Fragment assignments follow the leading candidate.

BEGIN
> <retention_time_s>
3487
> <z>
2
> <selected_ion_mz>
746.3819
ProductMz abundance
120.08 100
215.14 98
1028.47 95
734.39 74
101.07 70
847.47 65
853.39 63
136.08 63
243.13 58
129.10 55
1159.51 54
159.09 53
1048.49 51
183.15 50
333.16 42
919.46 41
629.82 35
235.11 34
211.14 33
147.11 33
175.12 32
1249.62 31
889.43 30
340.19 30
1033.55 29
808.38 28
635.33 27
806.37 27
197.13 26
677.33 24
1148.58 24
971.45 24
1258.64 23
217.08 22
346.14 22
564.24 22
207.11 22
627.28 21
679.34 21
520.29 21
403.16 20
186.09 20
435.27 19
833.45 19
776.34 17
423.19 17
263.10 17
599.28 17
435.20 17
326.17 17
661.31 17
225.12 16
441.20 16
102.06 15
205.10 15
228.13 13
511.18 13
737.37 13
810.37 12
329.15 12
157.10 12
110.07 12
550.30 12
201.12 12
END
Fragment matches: y1 (147.11), y4 (520.29), y5 (635.33), y6 (734.39), y7 (847.47), y8 (1033.55), y9 (1148.58), y10 (1249.62), b2 (243.13), y1-H2O (129.10), b2-H2O (225.12), b3-H2O (326.17), b4-H2O (441.20), b5-H2O (627.28), a1 (102.06), a2 (215.14), p-H2O 2+ (737.37), internal VDN (329.15), internal TDW (403.16), imm W (159.09)
First choice: ELTDWIVDNMKK
Certainty: very strong
Molecular formula: C66H106N16O21S | Theoretical neutral mass: 1490.7439 Da | Intensity explained: 34% | Bonds covered: 8 of 11 | Protein: Reticulocalbin-3 (LOC116295890, A0A6P8HTJ0) | Location: 96-107 | Measured neutral mass: 1490.749 Da

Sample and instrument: The analysed material came from Actinia fragacea. Recorded for this sample: extract: SDT buffer protein extract, trypsin digest. Digestion of the proteins employed trypsin. Precursors were fragmented using HCD; instrument: Q Exactive HF.